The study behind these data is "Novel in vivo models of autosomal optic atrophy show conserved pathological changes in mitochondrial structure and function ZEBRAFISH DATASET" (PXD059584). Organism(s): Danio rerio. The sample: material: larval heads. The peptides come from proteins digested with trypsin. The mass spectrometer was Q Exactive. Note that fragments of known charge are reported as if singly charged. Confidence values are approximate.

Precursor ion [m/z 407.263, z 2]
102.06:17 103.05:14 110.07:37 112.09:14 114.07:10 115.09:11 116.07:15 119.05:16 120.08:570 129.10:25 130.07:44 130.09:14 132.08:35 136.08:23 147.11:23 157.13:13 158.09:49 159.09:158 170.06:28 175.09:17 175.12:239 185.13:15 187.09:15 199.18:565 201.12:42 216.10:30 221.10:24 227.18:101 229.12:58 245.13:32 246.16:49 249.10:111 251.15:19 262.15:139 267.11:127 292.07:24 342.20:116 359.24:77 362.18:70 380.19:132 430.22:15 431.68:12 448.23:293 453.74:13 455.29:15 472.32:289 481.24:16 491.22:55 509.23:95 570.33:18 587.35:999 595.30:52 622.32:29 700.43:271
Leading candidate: LLDLLAR
Match probability: 0.50
Not ruled out: LIDLLAR, probability 0.50
I/L variants: identical fragment masses.
Measured neutral mass: 812.511 Da
Ion assignments (best match): 175.12 [y1 +R], 246.16 [y2 +A], 359.24 [y3 +L], 472.32 [y4 +L], 587.35 [y5 +D], 700.43 [y6 +L], 227.18 [b2 +LL], 342.20 [b3 +D], 158.09 [y1-NH3], 570.33 [y5-NH3], 199.18 [a2], 157.13 [internal-LA-CO], 185.13 [internal-LA], 201.12 [internal-LD-CO], 229.12 [internal-LD], 112.09 [Imm-R-NH3]